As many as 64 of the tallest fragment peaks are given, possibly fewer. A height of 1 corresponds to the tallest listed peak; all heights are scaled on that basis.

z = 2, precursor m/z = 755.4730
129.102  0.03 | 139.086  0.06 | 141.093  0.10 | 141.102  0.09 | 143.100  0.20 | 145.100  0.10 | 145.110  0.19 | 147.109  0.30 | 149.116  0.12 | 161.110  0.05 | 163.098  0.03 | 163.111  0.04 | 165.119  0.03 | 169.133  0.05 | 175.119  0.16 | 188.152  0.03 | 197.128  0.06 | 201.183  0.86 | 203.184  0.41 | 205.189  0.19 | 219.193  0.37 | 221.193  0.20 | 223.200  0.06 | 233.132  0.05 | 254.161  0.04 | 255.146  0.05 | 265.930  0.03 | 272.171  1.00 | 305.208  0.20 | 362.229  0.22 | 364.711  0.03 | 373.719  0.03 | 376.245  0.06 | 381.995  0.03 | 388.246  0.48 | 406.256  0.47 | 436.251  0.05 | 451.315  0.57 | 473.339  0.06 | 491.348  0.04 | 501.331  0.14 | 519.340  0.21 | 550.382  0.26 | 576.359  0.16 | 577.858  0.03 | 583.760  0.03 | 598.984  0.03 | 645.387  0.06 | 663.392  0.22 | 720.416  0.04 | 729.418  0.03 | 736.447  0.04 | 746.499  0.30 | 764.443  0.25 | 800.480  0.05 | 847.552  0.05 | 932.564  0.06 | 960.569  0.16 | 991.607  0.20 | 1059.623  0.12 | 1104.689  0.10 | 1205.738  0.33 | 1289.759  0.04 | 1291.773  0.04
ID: (+304.21)-TIGSTPVVK(+304.21)
ID confidence: near certain, 99%
Modifications: an iTRAQ 8-plex tag on the N-terminus and an iTRAQ 8-plex tag on K9 | Error: -4.8 ppm | Explained intensity: 36% | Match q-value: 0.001 | Protein match: Tryptophan synthase beta chain-like PALP domain-containing protein (PCOR1329_LOCUS21593, A0ABN9RKH6) | Residues: 1-9
Identified fragments:
ion	m/z
cleaved tag	305.208
b1	406.256
y1	451.315
a2	491.348
b2-H2O	501.331
b2	519.340
y2	550.382
b3	576.359
b4-H2O	645.387
b4	663.392
a5	736.447
y4	746.499
b5	764.443
y5	847.552
a7	932.564
b7	960.569
y7	991.607
b8	1059.623
y8	1104.689

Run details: The sample analysed here came from Prorocentrum donghaiense. Sample details: material: cells; medium: K medium in filtered seawater (30 psu); itraq mix: 19, 22, 25 and 28 °C, two biological replicates each. The protease used was trypsin. Recorded with HCD fragmentation (instrument: Q Exactive).